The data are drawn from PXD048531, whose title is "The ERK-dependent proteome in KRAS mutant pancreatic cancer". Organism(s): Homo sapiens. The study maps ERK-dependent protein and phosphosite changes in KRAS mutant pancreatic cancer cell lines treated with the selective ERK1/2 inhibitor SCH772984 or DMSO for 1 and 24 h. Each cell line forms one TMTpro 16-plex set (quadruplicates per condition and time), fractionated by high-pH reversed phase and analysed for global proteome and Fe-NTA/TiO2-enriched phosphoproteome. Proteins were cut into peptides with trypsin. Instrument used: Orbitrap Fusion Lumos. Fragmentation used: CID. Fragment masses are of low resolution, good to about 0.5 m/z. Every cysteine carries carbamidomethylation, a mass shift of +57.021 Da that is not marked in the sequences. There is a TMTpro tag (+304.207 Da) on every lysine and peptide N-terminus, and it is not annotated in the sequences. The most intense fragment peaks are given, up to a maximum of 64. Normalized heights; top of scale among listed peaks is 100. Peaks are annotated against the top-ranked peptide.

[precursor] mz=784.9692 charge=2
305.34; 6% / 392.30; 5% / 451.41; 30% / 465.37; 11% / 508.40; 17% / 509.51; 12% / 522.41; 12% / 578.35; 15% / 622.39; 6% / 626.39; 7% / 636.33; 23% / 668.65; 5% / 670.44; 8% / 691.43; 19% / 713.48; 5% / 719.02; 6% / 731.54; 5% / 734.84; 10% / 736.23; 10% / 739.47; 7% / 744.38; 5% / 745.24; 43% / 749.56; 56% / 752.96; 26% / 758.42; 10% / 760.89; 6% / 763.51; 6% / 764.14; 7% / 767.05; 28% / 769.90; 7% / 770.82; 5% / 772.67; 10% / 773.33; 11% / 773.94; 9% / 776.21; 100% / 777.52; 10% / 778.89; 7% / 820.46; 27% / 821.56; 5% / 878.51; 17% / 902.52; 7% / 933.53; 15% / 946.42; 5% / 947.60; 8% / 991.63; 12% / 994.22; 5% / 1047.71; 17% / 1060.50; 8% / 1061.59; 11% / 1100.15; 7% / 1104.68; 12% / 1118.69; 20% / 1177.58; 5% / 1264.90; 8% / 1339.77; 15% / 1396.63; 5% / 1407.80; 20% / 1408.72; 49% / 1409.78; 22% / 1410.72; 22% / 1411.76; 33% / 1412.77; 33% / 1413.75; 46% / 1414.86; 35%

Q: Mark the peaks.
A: [(776.21, "prec-H2O²⁺"), (749.56, "y4"), (451.41, "y1"), (820.46, "b4"), (636.33, "y3"), (1118.69, "b7"), (691.43, "b3"), (878.51, "y5"), (1047.71, "b6"), (933.53, "b5"), (578.35, "b2"), (522.41, "y2"), (991.63, "y6"), (1104.68, "y7"), (465.37, "b1"), (821.56, "b4 M+1"), (731.54, "y4-H2O")]

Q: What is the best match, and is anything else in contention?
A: CLLELNAK
Estimated probability: 0.99

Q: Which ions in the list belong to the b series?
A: b1, b2, b3, b4, b5, b6 and b7.

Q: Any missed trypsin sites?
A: It has none.